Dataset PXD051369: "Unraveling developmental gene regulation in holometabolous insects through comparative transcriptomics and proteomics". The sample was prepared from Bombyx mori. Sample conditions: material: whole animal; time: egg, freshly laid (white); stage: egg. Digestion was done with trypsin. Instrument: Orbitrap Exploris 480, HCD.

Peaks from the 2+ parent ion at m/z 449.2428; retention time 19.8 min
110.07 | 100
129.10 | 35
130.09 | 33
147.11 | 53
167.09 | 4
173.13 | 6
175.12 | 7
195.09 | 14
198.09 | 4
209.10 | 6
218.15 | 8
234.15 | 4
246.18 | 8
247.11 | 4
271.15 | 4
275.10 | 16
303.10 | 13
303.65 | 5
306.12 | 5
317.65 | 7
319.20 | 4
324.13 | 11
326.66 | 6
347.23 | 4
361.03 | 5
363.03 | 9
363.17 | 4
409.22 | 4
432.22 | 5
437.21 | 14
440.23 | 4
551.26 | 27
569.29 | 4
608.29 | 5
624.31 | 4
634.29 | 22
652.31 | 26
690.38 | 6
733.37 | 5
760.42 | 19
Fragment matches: 110.07 (imm H), 147.11 (y1), 129.10 (y1-H2O), 130.09 (y1-NH3), 551.26 (b5), 652.31 (b6), 634.29 (b6-H2O), 760.42 (y7), 195.09 (b2), 437.21 (b4), 324.13 (b3), 246.18 (y2), 317.65 (b6-H2O++), 326.66 (b6++), 733.37 (b7-H2O), 306.12 (b3-H2O), 347.23 (y3), 440.23 (p-H2O++), 409.22 (a4), 167.09 (a2), 624.31 (a6)
Top candidate: HGEINTVK
How sure: firm
PTMs: none
Formula: C38H64N12O13
Explained intensity: 77%
Cleavages seen: 7 of 7
Order taken from the database: none